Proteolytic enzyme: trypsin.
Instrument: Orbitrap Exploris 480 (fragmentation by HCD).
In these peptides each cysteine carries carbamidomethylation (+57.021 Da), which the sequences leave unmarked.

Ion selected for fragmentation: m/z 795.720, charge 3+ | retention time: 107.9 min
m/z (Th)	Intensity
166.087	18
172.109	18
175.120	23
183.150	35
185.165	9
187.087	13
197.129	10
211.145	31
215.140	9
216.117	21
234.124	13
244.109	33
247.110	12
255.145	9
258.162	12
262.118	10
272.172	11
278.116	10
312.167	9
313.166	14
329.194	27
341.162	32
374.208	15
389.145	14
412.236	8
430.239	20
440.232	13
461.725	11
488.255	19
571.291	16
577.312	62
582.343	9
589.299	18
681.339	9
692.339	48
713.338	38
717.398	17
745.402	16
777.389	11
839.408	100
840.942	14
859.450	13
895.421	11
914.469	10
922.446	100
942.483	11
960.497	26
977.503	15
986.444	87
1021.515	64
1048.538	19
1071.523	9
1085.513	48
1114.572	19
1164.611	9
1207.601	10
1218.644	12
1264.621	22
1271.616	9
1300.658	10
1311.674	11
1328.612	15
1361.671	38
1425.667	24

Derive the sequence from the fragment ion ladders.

The precursor is at m/z 795.720, its charge is 3+, and its neutral mass is 2384.138 Da.

y series, reading in from the C-terminus, initial value water plus a proton (19.018):
y1 175.120: +156.102 = R
y2 272.172: +97.052 = P
y3 329.194: +57.022 = G
y4 430.239: +101.045 = T
y5 577.312: +147.073 = F
y6 692.339: +115.027 = D
y7 839.408: +147.069 = F
y8 986.444: +147.036 = M(+15.99)
y9 1085.513: +99.069 = V
y11 1328.612: +243.099 = perhaps D + Q, or E + N, or G + W (order unknown)
y12 1425.667: +97.055 = P
From the end of the y ladder to the whole peptide (MH+): 959.48 = an unassigned stretch

b-ion ladder, read starting at the N-terminus, from a single proton (1.007):
b2 244.109: +243.102 = perhaps D + Q, or E + N, or G + W (order unknown)
b 582.343: +338.234 = an unassigned stretch
b 745.402: +163.059 = Y
b 859.450: +114.048 = N
b 960.497: +101.047 = T
b 1114.572: +154.075 = perhaps G + P (order unknown)
b 1300.658: +186.086 = W

Between the cleavages of b 1114.572 and y 1328.612, by the precursor mass: 57.03 = G

The steps fix [243.102 Da][338.234 Da]YNTPGWVM(ox)FDFTGPR, where a mass stands for residues that they leave open.

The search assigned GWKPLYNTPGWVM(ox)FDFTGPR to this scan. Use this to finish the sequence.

Gap 243.102 -> GW (243.101)
Gap 338.234 -> KPL (338.232)
The peptide's calculated mass is 2384.141 Da.

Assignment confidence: 99%
Matched peaks: 175.120 (y1), 183.150 (internal-PL-CO), 211.145 (internal-PL), 216.117 (a2), 244.109 (b2), 247.110 (internal-VM(ox)), 255.145 (y2-NH3), 272.172 (y2), 278.116 (internal-YN), 312.167 (y3-NH3), 329.194 (y3), 341.162 (internal-PGW), 374.208 (internal-PLY), 412.236 (y4-H2O), 430.239 (y4), 440.232 (internal-PGWV), 488.255 (internal-PLYN), 577.312 (y5), 582.343 (b5), 589.299 (internal-PLYNT), 681.339 (y12-CH4SO++), 692.339 (y6), 713.338 (y12++), 745.402 (b6), 839.408 (y7), 859.450 (b7), 922.446 (y8-CH4SO), 942.483 (b8-H2O), 960.497 (b8), 986.444 (y8), 1021.515 (y9-CH4SO), 1071.523 (y18++), 1085.513 (y9), 1114.572 (b10), 1207.601 (y10-CH4SO), 1264.621 (y11-CH4SO), 1300.658 (b11), 1328.612 (y11), 1361.671 (y12-CH4SO), 1425.667 (y12)